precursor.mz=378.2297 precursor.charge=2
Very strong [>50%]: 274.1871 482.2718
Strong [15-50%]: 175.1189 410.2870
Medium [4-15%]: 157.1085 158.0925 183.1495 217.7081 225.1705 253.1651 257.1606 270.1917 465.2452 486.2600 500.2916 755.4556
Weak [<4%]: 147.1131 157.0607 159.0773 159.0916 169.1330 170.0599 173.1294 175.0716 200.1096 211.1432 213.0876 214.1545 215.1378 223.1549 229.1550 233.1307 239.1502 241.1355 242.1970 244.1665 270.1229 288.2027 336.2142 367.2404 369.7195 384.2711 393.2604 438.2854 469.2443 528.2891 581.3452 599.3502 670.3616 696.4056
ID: GKAPQVR, probability 0.40
Matched peaks: 157.1085 -> y1-18 | 158.0925 -> y1-17 | 175.1189 -> y1 | 239.1502 -> b3-18 | 257.1606 -> b3 | 274.1871 -> y2 | 369.7195 -> parent-17(2+) | 465.2452 -> b5-17 | 482.2718 -> b5 | 581.3452 -> b6 | 755.4556 -> parent

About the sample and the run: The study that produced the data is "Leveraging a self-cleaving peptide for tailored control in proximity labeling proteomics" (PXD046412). Sampled organism(s): Homo sapiens. Sample conditions: material: cells; extract: streptavidin pull-down of biotinylated proteins. Protein cleavage by trypsin. The experiment used Q Exactive HF as its mass spectrometer. The peak lists were processed by MaxQuant, which moves fragments of known charge to their 1+ m/z.